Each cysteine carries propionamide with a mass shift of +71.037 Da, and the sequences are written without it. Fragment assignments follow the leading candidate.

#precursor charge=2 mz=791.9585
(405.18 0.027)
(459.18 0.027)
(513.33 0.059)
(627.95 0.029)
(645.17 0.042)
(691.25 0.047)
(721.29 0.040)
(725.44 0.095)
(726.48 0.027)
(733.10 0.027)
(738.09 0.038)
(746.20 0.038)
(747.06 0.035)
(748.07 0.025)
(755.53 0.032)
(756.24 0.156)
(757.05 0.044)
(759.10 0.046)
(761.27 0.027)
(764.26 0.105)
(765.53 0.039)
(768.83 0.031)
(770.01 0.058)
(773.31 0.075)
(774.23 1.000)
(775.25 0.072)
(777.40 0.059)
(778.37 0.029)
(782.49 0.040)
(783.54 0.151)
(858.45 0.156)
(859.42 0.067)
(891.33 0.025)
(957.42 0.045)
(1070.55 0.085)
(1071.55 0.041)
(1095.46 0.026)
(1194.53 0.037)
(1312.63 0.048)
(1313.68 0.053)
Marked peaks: b4 513.33; b6 725.44; b6 iso1 726.48; y6 761.27; y7 858.45; y7 iso1 859.42; y8 957.42; y9 1070.55; y9 iso1 1071.55; b9 1095.46; b10 1194.53; y11 1312.63
Top hit: NRLELVPCVVLTR (99%)
Precursor mass error: -0.0 ppm
Cleavages seen: 7 of 12
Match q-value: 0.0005
Protein match: Msx2-interacting protein (Spen, Q62504)
Position in protein: 892-904
Species: Mus musculus
Observed mass: 1581.902 Da

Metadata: Sample: Mus musculus. Experimental condition: strain: male embryonic stem cells, Xist-TetOP; material: differentiating embryonic stem cells; treatment: doxycycline (Xist induction); dose: 1.5 µg/ml; time: day 3 of differentiation; medium: LIF withdrawal differentiation medium (DMEM, 10% FBS); extract: Xist ChIRP pull-down, SDS-PAGE separated. Peptides were generated by digestion with trypsin. The instrument in this experiment was LTQ Orbitrap Velos. Fragment masses are of low resolution, good to about 0.5 m/z.